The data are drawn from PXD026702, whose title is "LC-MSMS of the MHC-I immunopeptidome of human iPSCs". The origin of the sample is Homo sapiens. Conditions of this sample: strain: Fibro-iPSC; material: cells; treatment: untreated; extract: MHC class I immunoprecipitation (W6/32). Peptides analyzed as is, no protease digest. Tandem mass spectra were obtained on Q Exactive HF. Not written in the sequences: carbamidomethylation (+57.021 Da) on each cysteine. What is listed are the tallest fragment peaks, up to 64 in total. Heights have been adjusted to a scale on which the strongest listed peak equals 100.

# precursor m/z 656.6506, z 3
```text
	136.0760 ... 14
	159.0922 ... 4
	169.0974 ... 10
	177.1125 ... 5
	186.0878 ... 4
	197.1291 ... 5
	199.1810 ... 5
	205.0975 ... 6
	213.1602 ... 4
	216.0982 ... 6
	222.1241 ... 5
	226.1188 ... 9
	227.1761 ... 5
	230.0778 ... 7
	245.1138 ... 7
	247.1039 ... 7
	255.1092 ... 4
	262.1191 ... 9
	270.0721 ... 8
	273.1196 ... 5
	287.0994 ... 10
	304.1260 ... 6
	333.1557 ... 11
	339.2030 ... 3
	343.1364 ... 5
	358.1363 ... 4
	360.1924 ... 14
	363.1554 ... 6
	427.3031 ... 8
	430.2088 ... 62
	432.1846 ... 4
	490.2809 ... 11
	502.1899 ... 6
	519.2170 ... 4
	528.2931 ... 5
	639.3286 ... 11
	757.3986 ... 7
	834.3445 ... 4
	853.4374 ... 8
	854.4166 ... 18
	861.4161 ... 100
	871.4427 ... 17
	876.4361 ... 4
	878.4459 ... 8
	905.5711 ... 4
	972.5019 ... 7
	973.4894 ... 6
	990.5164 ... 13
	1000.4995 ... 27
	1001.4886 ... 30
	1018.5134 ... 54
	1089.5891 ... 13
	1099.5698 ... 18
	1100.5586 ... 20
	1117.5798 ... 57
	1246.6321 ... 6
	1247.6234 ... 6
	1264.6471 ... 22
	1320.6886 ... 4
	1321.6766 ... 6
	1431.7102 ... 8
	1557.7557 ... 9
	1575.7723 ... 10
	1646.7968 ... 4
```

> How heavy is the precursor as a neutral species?
The neutral mass is 1966.930 Da, from (m/z − 1.00728) × 3.

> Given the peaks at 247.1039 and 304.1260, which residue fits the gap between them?
The residue matching the gap of 57.0221 is glycine (G), residue mass 57.0215.

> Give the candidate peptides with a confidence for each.
QIFRPDNFVFGQSGAGNN (0.99)

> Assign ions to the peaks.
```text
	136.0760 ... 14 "unknown"
	159.0922 ... 4 "unknown"
	169.0974 ... 10 "unknown"
	177.1125 ... 5 "unknown"
	186.0878 ... 4 "int GQ"
	197.1291 ... 5 "unknown"
	199.1810 ... 5 "unknown"
	205.0975 ... 6 "int FG"
	213.1602 ... 4 "unknown"
	216.0982 ... 6 "int QS"
	222.1241 ... 5 "unknown"
	226.1188 ... 9 "unknown"
	227.1761 ... 5 "unknown"
	230.0778 ... 7 "y2-NH3"
	245.1138 ... 7 "unknown"
	247.1039 ... 7 "y2"
	255.1092 ... 4 "int GQS-H2O"
	262.1191 ... 9 "int NF"
	270.0721 ... 8 "unknown"
	273.1196 ... 5 "int GQS"
	287.0994 ... 10 "y3-NH3"
	304.1260 ... 6 "y3"
	333.1557 ... 11 "int FGQ"
	339.2030 ... 3 "unknown"
	343.1364 ... 5 "unknown"
	358.1363 ... 4 "y4-NH3"
	360.1924 ... 14 "unknown"
	363.1554 ... 6 "unknown"
	427.3031 ... 8 "unknown"
	430.2088 ... 62 "unknown"
	432.1846 ... 4 "y5"
	490.2809 ... 11 "unknown"
	502.1899 ... 6 "y6-NH3"
	519.2170 ... 4 "y6"
	528.2931 ... 5 "b4-NH3"
	639.3286 ... 11 "unknown"
	757.3986 ... 7 "b6"
	834.3445 ... 4 "y9-NH3"
	853.4374 ... 8 "b7-H2O"
	854.4166 ... 18 "b7-NH3"
	861.4161 ... 100 "b16^2"
	871.4427 ... 17 "b7"
	876.4361 ... 4 "unknown"
	878.4459 ... 8 "unknown"
	905.5711 ... 4 "unknown"
	972.5019 ... 7 "unknown"
	973.4894 ... 6 "unknown"
	990.5164 ... 13 "a8"
	1000.4995 ... 27 "b8-H2O"
	1001.4886 ... 30 "b8-NH3"
	1018.5134 ... 54 "b8"
	1089.5891 ... 13 "a9"
	1099.5698 ... 18 "b9-H2O"
	1100.5586 ... 20 "b9-NH3"
	1117.5798 ... 57 "b9"
	1246.6321 ... 6 "b10-H2O"
	1247.6234 ... 6 "b10-NH3"
	1264.6471 ... 22 "b10"
	1320.6886 ... 4 "unknown"
	1321.6766 ... 6 "b11"
	1431.7102 ... 8 "b12-H2O"
	1557.7557 ... 9 "unknown"
	1575.7723 ... 10 "b14-H2O"
	1646.7968 ... 4 "b15-H2O"
```

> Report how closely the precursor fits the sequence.
The m/z calculates to 656.6501, so the error is +0.7 ppm.

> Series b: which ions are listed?
b6, b7, b8, b9, b10, b11 and b16.

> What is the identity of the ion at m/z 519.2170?
m/z: 519.2170 | Ion: y6 | Description: the last 6 residues (SGAGNN), charge 1+

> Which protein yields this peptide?
Tubulin beta-4A chain (TUBB4A, P04350), residues 83 to 100; the same sequence is also encoded elsewhere (other genes: 4).